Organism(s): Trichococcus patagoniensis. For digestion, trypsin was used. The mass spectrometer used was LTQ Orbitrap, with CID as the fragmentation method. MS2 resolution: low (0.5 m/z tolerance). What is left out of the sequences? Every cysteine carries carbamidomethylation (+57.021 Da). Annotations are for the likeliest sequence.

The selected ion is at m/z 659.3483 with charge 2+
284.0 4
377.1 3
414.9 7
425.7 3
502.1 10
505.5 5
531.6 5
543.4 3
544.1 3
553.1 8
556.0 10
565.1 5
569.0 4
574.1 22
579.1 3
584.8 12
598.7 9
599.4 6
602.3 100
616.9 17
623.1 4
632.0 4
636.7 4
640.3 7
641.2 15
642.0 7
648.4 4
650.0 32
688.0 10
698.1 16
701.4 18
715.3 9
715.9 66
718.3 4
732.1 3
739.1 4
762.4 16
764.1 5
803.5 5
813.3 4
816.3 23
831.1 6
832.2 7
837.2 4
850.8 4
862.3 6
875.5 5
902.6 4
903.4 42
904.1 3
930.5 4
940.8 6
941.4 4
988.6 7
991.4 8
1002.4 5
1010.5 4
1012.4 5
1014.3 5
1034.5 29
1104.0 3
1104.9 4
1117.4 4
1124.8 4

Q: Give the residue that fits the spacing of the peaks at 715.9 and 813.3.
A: A difference of 97.4 is observed; it matches proline (P), residue mass 97.1.

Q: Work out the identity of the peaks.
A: b3 = 284.0 | y3 = 377.1 | b5 = 502.1 | y10++ = 574.1 | y5 = 602.3 | parent-H2O++ = 650.0 | b7-H2O = 698.1 | y6 = 701.4 | b7 = 715.9 | b8 = 813.3 | y7 = 816.3 | y8 = 903.4 | b9 = 941.4 | y9 = 1034.5

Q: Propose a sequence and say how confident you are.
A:
#1 VAIMSDVPQTTR 99%

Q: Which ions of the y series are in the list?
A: y3, y5, y6, y7, y8, y9 and y10.